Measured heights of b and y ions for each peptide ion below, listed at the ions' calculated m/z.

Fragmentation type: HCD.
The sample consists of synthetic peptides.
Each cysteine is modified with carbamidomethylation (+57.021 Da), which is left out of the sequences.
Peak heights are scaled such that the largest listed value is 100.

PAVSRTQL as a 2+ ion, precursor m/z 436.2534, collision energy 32
- 774.45 (100) y7,
- 703.41 (76) y6,
- 169.10 (35) b2,
- 604.34 (32) y5,
- 268.17 (3) b3,
- 370.71 (3) b7(2+),
- 517.31 (3) y4,
- 132.10 (2) y1,
- 740.40 (2) b7,
- 361.21 (1) y3,
- 511.30 (1) b5

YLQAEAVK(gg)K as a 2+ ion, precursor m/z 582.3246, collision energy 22
- 759.44 (100) y6,
- 444.25 (95) y7(2+),
- 887.49 (76) y7,
- 277.15 (54) b2,
- 405.21 (48) b3,
- 688.40 (38) y5,
- 559.36 (31) y4,
- 500.79 (23) y8(2+),
- 389.25 (20) y2,
- 1017.54 (20) b8,
- 147.11 (18) y1,
- 476.25 (16) b4,
- 605.29 (16) b5,
- 488.32 (11) y3,
- 676.33 (9) b6,
- 775.40 (8) b7,
- 1000.58 (5) y8

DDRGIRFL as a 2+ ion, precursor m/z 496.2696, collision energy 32
- 438.76 (100) y7(2+),
- 381.24 (46) y6(2+),
- 605.38 (21) y5,
- 357.19 (15) b6(2+),
- 132.10 (9) y1,
- 279.17 (7) y2,
- 435.27 (7) y3,
- 557.27 (6) b5,
- 430.72 (4) b7(2+),
- 231.06 (3) b2,
- 387.16 (3) b3,
- 548.36 (3) y4,
- 444.18 (1) b4

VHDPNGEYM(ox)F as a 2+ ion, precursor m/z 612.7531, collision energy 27
- 912.38 (100) b8,
- 749.32 (89) b7,
- 313.12 (53) y2,
- 352.16 (37) b3,
- 166.09 (29) y1,
- 1059.42 (29) b9,
- 237.13 (27) b2,
- 476.18 (20) y3,
- 456.70 (17) b8(2+),
- 530.21 (12) b9(2+),
- 563.26 (11) b5,
- 620.28 (9) b6,
- 375.16 (8) b7(2+),
- 873.34 (4) y7,
- 662.25 (3) y5,
- 988.37 (3) y8

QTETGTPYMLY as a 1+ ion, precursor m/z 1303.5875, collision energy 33
- 686.32 (100) y5,
- 618.27 (21) b6,
- 426.21 (18) y3,
- 230.11 (13) b2,
- 295.17 (13) y2,
- 460.20 (12) b4,
- 517.23 (9) b5,
- 787.37 (8) y6,
- 359.16 (7) b3,
- 878.39 (7) b8,
- 1122.51 (7) b10,
- 589.27 (5) y4

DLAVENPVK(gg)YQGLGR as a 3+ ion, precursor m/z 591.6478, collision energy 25
- 772.91 (100) y13(2+),
- 229.12 (47) b2,
- 566.32 (41) y9(2+),
- 737.39 (40) y12(2+),
- 693.37 (34) y6,
- 402.25 (31) y4,
- 300.16 (30) b3,
- 687.86 (28) y11(2+),
- 623.34 (24) y10(2+),
- 1131.63 (16) y9,
- 530.30 (15) y5,
- 935.51 (14) y7,
- 468.26 (10) y7(2+),
- 399.22 (8) b4,
- 232.14 (7) y2,
- 642.31 (4) b6,
- 175.12 (3) y1,
- 345.22 (3) y3,
- 528.27 (3) b5,
- 1080.57 (3) b9,
- 1245.67 (3) y10,
- 517.79 (2) y8(2+),
- 540.79 (2) b9(2+),
- 1034.57 (2) y8

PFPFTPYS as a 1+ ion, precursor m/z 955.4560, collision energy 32
- 245.13 (100) b2,
- 366.17 (100) y3,
- 467.21 (35) y4,
- 711.33 (32) y6,
- 342.18 (21) b3,
- 590.30 (18) b5,
- 489.25 (17) b4,
- 269.11 (14) y2,
- 858.40 (11) y7

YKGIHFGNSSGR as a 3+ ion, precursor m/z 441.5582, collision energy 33
- 577.27 (100) y6,
- 724.34 (91) y7,
- 431.20 (82) y8(2+),
- 580.30 (48) y11(2+),
- 516.25 (38) y10(2+),
- 520.25 (21) y5,
- 861.40 (18) y8,
- 406.20 (15) y4,
- 599.33 (12) b5,
- 319.17 (8) y3,
- 175.12 (6) y1,
- 292.17 (5) b2,
- 300.17 (5) b5(2+),
- 232.14 (4) y2,
- 487.74 (4) y9(2+),
- 362.67 (3) y7(2+),
- 1031.50 (3) y10,
- 974.48 (1) y9

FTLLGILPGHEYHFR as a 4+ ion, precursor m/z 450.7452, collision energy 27
- 521.75 (100) y8(2+),
- 348.17 (22) y8(3+),
- 444.71 (19) y6(2+),
- 663.34 (17) y11(2+),
- 473.22 (16) y7(2+),
- 578.29 (13) y9(2+),
- 532.31 (8) b5,
- 751.35 (8) y5,
- 622.31 (7) y4,
- 719.88 (6) y12(2+),
- 249.12 (5) b2,
- 645.40 (5) b6,
- 1042.49 (5) y8,
- 175.12 (3) y1,
- 322.19 (3) y2,
- 459.25 (3) y3,
- 945.43 (3) y7,
- 385.86 (2) y9(3+),
- 475.29 (2) b4

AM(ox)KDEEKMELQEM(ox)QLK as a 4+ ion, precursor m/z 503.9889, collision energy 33
- 664.33 (100) y5,
- 554.74 (90) b9(2+),
- 535.29 (70) y4,
- 147.11 (59) y1,
- 611.28 (52) b10(2+),
- 260.20 (35) y2,
- 219.08 (33) b2,
- 388.26 (27) y3,
- 720.29 (22) b6,
- 490.21 (21) b8(2+),
- 776.37 (20) y12(2+),
- 462.20 (16) b4,
- 591.24 (13) b5,
- 675.31 (12) b11(2+),
- 792.39 (12) y6,
- 848.38 (12) b7,
- 647.33 (11) y10(2+),
- 347.17 (10) b3,
- 424.69 (9) b7(2+),
- 407.85 (8) b10(3+),
- 370.16 (7) b9(3+),
- 739.83 (7) b12(2+),
- 268.15 (5) y4(2+),
- 813.35 (5) b13(2+),
- 1108.46 (5) b9,
- 296.13 (4) b5(2+),
- 231.60 (3) b4(2+),
- 360.65 (3) b6(2+),
- 396.70 (3) y6(2+),
- 450.54 (3) b11(3+),
- 493.55 (3) b12(3+),
- 979.42 (3) b8,
- 332.67 (2) y5(2+),
- 647.97 (2) y15(3+),
- 833.89 (2) y13(2+),
- 598.96 (1) y14(3+),
- 877.38 (1) b14(2+),
- 1221.55 (1) b10

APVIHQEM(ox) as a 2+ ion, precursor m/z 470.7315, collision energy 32
- 435.21 (100) y7(2+),
- 772.37 (46) y6,
- 166.05 (39) y1,
- 169.10 (39) b2,
- 673.30 (39) y5,
- 560.21 (34) y4,
- 869.42 (14) y7,
- 268.17 (9) b3,
- 518.31 (6) b5,
- 775.41 (5) b7,
- 295.10 (4) y2,
- 646.37 (4) b6,
- 381.25 (2) b4